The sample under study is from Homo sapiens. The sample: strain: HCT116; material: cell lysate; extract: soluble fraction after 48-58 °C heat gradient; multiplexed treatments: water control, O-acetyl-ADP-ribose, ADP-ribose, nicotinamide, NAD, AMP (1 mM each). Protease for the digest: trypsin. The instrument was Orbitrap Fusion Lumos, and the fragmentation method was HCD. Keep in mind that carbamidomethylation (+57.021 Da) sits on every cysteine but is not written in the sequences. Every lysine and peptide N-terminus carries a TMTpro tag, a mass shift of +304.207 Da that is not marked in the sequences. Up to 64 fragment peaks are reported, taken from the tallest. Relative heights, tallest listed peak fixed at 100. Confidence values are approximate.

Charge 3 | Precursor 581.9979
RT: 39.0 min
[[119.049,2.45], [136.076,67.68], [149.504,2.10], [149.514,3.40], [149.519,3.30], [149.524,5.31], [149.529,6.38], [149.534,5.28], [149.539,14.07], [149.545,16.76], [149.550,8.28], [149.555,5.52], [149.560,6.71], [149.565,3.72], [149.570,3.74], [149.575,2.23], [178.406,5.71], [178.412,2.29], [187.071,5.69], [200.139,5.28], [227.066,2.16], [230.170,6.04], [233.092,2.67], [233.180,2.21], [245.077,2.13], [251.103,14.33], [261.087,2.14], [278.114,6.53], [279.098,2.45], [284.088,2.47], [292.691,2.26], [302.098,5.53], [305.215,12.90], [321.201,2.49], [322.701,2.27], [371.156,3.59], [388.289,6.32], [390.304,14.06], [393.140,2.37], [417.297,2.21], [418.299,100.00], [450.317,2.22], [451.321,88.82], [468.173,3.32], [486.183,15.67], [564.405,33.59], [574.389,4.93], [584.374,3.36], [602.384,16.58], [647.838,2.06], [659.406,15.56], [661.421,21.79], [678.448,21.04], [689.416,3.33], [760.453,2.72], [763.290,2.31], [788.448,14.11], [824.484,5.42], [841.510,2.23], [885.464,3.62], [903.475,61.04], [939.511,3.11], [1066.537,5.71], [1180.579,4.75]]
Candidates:
1) LPSGEDYNLK | 0.99
Mods: only the fixed ones; Precursor mass error: +1.1 ppm; Explained intensity: 80%; Backbone bonds with an ion: 8 of 9; Source protein: Protein SGT1 homolog (SUGT1, Q9Y2Z0); Organism: Homo sapiens; Measured neutral mass: 1742.972 Da; Residues the ladder does not order: P2-S3
Peak labels:
136.076: imm(Y)
187.071: int. GE
227.066: int. ED-H2O
245.077: int. ED
251.103: int. DY-CO
278.114: int. YN
279.098: int. DY
284.088: int. GED-H2O
302.098: int. GED
305.215: cleaved tag
371.156: int. PSGE
390.304: a1
393.140: int. DYN
418.299: b1
451.321: y1
486.183: int. PSGED
564.405: y2
574.389: a3
584.374: b3-H2O
602.384: b3
659.406: b4
661.421: y3-NH3
678.448: y3
760.453: a5
788.448: b5
824.484: y4-NH3
841.510: y4
885.464: b6-H2O
903.475: b6
939.511: y5-NH3
1066.537: b7
1180.579: b8